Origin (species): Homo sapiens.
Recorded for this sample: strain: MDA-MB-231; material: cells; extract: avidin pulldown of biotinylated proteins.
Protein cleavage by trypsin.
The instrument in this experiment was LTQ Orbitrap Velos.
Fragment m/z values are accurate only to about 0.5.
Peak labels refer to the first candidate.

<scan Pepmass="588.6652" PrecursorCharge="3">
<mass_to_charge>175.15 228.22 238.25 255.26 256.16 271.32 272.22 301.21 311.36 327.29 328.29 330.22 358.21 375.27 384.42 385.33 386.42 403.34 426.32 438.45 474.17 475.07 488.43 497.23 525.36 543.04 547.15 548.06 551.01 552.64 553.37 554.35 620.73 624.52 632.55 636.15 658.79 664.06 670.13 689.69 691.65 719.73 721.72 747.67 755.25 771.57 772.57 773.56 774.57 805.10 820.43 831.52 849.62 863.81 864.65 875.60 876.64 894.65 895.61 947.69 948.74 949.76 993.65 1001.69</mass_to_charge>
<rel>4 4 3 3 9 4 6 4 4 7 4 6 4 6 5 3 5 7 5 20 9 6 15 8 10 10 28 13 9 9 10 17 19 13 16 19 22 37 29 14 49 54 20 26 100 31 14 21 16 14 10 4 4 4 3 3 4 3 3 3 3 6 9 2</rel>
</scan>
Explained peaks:
* 228.22 = a2+
* 238.25 = b2-H2O+
* 256.16 = b2+
* 327.29 = b3+
* 386.42 = y7++
* 426.32 = b4+
* 438.45 = y4+
* 488.43 = b9-H2O++
* 525.36 = y5+
* 554.35 = a5+
* 620.73 = b11++
* 624.52 = y6+
* 664.06 = b12++
* 670.13 = y12++
* 719.73 = y13++
* 755.25 = y14++
* 771.57 = y7+
* 772.57 = y7+ 13C
* 876.64 = b8-H2O+
* 894.65 = b8+
* 993.65 = b9+
First choice: (+27.99)-QVAVRPQSVFVSPPPK
Chance of being right: 0.90
Elemental formula: C81H130N22O22; Precursor mass error: +0.4 ppm; Bonds covered: 8 of 15; Protein: SH3 and PX domain-containing protein 2A (SH3PXD2A, Q5TCZ1); Protein positions: 974-989; Taxon: Homo sapiens; Neutral mass: 1762.974 Da; Order taken from the database: Q1-V2, R5-S8, P13-K16